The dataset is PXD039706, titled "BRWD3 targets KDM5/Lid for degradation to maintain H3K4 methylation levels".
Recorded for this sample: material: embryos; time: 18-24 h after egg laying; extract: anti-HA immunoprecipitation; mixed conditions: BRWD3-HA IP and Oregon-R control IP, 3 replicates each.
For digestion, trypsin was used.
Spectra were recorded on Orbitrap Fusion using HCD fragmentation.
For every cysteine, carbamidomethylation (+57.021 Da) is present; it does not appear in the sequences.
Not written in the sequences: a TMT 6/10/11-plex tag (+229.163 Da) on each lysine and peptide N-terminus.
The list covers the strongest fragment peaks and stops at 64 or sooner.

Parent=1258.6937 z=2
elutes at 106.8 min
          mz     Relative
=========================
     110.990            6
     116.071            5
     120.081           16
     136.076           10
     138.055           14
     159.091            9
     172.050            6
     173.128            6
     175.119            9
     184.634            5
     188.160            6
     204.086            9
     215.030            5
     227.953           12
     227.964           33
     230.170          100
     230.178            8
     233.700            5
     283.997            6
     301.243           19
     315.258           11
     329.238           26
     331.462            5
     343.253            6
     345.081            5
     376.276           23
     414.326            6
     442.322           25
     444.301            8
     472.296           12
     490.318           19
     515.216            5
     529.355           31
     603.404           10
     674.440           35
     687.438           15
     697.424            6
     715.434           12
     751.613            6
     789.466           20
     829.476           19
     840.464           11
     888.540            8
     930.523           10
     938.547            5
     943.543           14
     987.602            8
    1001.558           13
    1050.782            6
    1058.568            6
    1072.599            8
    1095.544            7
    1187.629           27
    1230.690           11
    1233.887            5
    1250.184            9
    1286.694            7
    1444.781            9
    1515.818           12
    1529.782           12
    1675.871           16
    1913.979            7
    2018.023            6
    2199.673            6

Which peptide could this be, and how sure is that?
VLSWNTAADVQDVVDALNK
Confidence: firm, 99%
Runners-up: none found

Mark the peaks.
159.091,W immonium
230.170,tag ion
301.243,a_1
329.238,b_1
376.276,y_1
414.326,a_2
442.322,b_2
490.318,y_2
529.355,b_3
603.404,y_3
674.440,y_4
687.438,a_4
697.424,b_4-H2O
715.434,b_4
789.466,y_5
829.476,b_5
888.540,y_6
930.523,b_6
987.602,y_7
1001.558,b_7
1072.599,b_8
1187.629,b_9
1230.690,y_9
1250.184,parent-NH3(2+)
1286.694,b_10
1444.781,y_11
1515.818,y_12
1529.782,b_12
1913.979,b_16

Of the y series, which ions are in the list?
y1, y2, y3, y4, y5, y6, y7, y9, y11 and y12.

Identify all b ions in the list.
b1, b2, b3, b4, b5, b6, b7, b8, b9, b10, b12 and b16.

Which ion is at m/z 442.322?
It is b_2 at m/z 442.322: the first 2 residues (VL), charge 1+.